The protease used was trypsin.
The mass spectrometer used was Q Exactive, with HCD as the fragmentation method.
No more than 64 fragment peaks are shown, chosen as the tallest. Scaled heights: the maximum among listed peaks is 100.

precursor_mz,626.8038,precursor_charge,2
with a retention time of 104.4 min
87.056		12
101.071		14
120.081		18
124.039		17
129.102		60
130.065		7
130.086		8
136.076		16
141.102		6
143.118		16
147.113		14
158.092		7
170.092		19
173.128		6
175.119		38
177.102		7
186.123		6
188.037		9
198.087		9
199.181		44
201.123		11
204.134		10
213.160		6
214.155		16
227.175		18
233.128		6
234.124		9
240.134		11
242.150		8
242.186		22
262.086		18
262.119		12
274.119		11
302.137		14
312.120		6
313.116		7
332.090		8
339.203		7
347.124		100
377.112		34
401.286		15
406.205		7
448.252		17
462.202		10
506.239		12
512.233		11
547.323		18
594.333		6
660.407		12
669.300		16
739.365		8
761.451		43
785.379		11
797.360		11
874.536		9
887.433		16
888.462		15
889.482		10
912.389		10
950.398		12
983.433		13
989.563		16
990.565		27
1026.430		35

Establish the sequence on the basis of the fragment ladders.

Precursor m/z = 626.8038, charge = 2+, neutral mass = 1251.593 Da.

Beginning at water plus a proton (19.018), read the y ions from the C-terminus:
y1 175.119: +156.101 = R
y? 506.239: +331.120 = an open gap
y? 669.300: +163.061 = Y
y? 797.360: +128.060 = Q
y? 912.389: +115.029 = D
y? 1026.430: +114.041 = N
Last y ion to MH+: 226.17 = maybe L/I + L/I

So far the sequence reads <gap 226.17>NDQY<gap 331.120>R, with masses in place of the unread parts.

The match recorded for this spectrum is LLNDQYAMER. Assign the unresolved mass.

LL accounts for the 226.17 gap (calc. 226.168).
AME accounts for the 331.120 gap (calc. 331.120).
Whole peptide: calculated 1251.592 Da, measured 1251.593.

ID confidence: 99%
Peak identities: N immonium = 87.06; Q immonium = 101.07; Y immonium = 136.08; y1-NH3 = 158.09; y1 = 175.12; a2 = 199.18; b2 = 227.18; y4 = 506.24; y5 = 669.30; y6 = 797.36; y7 = 912.39; y8 = 1026.43